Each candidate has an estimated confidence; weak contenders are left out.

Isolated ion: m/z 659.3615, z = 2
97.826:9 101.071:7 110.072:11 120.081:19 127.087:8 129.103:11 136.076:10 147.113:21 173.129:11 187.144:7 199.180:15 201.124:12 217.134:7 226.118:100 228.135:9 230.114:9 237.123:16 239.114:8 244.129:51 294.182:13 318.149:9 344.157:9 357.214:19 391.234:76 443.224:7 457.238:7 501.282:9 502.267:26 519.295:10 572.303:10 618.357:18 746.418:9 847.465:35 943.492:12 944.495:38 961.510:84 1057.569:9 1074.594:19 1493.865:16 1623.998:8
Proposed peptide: [Carbamyl]-SLINTQVQPFK 90%
Matched intensity: 77%
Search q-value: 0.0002
Protein match: Alkyl hydroperoxide reductase C (ahpC, Q02UU0)
Location: 2-12
Measured neutral mass: 1316.708 Da
Order not fixed by the main ion series: S1-L2
Peaks accounted for: y1 = 147.113 | y2 = 294.182 | y3 = 391.234 | y4 = 519.295 | y5 = 618.357 | y6 = 746.418 | y7 = 847.465 | y8 = 961.510 | y9 = 1074.594 | b2 = 244.129 | b3 = 357.214 | b5 = 572.303 | y1-H2O = 129.103 | y4-H2O = 501.282 | y4-NH3 = 502.267 | y8-H2O = 943.492 | y9-NH3 = 1057.569 | b2-H2O = 226.118 | int. IN = 228.135 | int. TQ = 230.114 | int. NTQ = 344.157 | int. NTQV = 443.224 | int. INTQ = 457.238 | imm(Q) = 101.071 | imm(F) = 120.081

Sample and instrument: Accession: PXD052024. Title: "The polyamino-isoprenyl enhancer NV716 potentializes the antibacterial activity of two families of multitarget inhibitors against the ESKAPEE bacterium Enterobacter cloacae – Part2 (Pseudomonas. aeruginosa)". Species of origin: Pseudomonas aeruginosa BWHPSA046. Enzyme: trypsin. Run on Q Exactive Plus. Processing: isotope clusters collapsed and converted to charge 1; other peaks left as measured.